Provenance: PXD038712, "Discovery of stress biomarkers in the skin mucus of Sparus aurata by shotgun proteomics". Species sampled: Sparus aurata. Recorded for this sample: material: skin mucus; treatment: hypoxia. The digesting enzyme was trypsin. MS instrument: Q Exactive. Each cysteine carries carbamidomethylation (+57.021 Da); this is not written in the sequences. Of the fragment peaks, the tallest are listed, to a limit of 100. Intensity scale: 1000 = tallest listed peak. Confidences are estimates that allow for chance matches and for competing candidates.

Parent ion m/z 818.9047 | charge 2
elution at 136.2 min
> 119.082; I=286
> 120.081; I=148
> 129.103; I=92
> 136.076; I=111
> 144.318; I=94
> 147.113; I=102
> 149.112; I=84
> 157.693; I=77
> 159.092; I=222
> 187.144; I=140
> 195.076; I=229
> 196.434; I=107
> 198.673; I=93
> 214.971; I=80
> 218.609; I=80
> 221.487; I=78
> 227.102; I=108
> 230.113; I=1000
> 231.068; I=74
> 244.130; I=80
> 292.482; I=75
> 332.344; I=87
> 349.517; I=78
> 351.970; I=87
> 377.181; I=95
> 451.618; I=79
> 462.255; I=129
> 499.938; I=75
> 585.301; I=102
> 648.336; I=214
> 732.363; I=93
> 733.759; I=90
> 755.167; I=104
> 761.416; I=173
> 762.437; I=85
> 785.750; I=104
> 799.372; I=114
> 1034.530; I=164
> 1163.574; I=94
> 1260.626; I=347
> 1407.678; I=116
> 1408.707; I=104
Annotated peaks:
147.113: y1
462.255: y4
648.336: y5
761.416: y6
1034.530: y8
1163.574: y9
1260.626: y10
230.113: b2
377.181: b3
129.103: y1-18
227.102: internal PE
799.372: internal PESWLW
120.081: Imm-F
159.092: Imm-W
Suggested sequence: TQFPESWLWSDIK, near certain, 99%
Modifications: none
Precursor error: +0.9 ppm
Bond coverage: 8 of 12
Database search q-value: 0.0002
Neutral mass: 1635.795 Da